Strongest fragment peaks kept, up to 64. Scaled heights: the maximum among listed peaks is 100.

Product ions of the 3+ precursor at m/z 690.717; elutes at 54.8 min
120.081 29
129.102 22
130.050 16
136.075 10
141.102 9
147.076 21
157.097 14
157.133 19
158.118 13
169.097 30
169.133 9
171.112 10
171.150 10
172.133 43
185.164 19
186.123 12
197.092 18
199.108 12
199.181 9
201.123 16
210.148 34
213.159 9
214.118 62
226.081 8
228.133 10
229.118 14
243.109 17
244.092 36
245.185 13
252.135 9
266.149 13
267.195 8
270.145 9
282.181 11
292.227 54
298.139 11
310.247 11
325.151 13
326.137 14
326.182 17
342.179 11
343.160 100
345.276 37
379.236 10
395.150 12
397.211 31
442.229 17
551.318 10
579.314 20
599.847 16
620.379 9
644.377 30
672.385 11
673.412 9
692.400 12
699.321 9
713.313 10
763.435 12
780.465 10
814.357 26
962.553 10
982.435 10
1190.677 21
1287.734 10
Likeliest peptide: VNEVVGANPPALEAAIKAHVA [90%]
Modifications: none
Molecular formula: C92H152N26O28
Matched intensity: 39%
Bond coverage: 7 of 20
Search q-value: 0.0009
Order not shown by the fragments: V1-N2, V5-N8, P10-E13, A14-A18, H19-A21
What each peak is: 326.182 (y3 +HVA) | 780.465 (y8) | 1190.677 (y12) | 1287.734 (y13 +P) | 644.377 (y13 2+) | 214.118 (b2 +VN) | 343.160 (b3 +E) | 442.229 (b4 +V) | 171.112 (y2-H2O) | 692.400 (y7-NH3) | 763.435 (y8-NH3) | 197.092 (b2-NH3) | 325.151 (b3-H2O) | 326.137 (b3-NH3) | 186.123 (a2) | 228.133 (int. VGA) | 243.109 (int. GAN) | 266.149 (int. PPA) | 282.181 (int. PAL) | 342.179 (int. VGAN) | 379.236 (int. PPAL) | 579.314 (int. PPALEA)

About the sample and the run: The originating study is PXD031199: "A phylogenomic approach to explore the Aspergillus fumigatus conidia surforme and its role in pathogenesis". Conditions of this sample: material: conidial surface peptides (trypsin shaving); medium: potato dextrose agar. Protein cleavage by trypsin. The peptides were measured on Q Exactive HF.